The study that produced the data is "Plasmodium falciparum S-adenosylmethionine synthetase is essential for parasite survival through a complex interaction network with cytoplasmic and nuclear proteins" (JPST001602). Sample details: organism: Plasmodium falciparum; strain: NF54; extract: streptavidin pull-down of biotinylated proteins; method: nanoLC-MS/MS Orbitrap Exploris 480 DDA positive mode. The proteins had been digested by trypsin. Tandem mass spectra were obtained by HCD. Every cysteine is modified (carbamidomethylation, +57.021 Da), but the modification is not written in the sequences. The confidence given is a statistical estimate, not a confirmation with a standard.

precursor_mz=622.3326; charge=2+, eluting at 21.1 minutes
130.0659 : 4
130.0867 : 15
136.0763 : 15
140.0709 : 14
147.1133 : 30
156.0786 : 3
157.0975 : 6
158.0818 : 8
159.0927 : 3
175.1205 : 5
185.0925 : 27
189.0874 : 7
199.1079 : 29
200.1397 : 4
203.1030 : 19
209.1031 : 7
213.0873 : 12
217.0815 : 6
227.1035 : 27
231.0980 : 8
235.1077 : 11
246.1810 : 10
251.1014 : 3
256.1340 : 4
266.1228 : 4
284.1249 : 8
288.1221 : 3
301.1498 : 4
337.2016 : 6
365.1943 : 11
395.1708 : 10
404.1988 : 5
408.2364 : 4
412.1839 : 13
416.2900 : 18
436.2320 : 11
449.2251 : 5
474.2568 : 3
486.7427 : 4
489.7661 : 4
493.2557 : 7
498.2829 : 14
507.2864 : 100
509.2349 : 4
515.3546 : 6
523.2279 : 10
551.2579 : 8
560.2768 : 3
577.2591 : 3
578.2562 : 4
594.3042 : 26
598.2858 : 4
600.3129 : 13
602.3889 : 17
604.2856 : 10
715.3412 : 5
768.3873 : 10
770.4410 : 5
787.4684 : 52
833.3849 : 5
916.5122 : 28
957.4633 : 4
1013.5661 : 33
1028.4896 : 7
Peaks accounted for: {"147.1133": "y1", "246.1810": "y2", "416.2900": "y4", "515.3546": "y5", "602.3889": "y6", "787.4684": "y8", "916.5122": "y9", "1013.5661": "y10", "507.2864": "y10++", "231.0980": "b2", "130.0867": "y1-NH3", "770.4410": "y8-NH3", "498.2829": "y10-H2O++", "213.0873": "b2-H2O", "203.1030": "a2", "157.0975": "internal VG", "199.1079": "internal TP", "227.1035": "internal PE", "284.1249": "internal PEG", "412.1839": "internal PEGQ", "598.2858": "internal PEGQSV"}
Proposed sequence: ETPEGQSVGLVK
Chance of being right: 99%
Theoretical neutral mass: 1242.6456 Da | Precursor mass error: +4.1 ppm | Explained intensity: 59% | Backbone bonds with an ion: 8 of 11 | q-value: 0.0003 | Measured neutral mass: 1242.651 Da | Stretches of unproven order: E1-T2, G5-Q6, G9-L10